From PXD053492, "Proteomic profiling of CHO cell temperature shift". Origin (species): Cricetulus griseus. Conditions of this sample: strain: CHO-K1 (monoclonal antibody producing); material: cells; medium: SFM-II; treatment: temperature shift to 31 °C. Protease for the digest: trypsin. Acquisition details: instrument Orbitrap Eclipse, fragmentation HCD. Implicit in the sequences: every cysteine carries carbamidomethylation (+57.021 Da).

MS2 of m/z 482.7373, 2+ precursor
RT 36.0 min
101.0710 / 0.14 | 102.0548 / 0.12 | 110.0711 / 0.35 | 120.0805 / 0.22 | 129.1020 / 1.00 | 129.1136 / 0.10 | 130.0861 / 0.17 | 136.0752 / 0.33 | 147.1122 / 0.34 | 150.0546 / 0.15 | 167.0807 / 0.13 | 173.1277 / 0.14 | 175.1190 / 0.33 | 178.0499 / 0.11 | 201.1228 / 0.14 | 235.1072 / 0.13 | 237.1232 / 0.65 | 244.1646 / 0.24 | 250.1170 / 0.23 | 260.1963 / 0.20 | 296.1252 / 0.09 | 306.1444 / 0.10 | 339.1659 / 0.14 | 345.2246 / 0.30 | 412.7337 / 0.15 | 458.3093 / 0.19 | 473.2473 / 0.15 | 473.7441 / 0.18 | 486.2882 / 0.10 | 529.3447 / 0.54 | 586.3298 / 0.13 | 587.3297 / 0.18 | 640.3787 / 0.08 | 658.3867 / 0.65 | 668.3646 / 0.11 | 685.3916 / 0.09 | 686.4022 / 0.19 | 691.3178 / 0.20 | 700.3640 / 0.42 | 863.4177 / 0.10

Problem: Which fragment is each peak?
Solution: y1 +K 147.1122, y2 +P 244.1646, y5 +DNI 586.3298, y7 +GG 700.3640, y8 +Y 863.4177, y1-H2O 129.1020, y1-NH3 130.0861, a2 237.1232, prec-H2O++ 473.7441, immonium Y 136.0752

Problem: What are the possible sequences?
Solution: {"TYGGDNIPK": "very high, 99%"}

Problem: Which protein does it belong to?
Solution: Filamin, alpha (Flna, A0A8C2LZW1), residues 950 to 958 (shared; other genes: 2).

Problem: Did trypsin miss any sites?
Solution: There are none.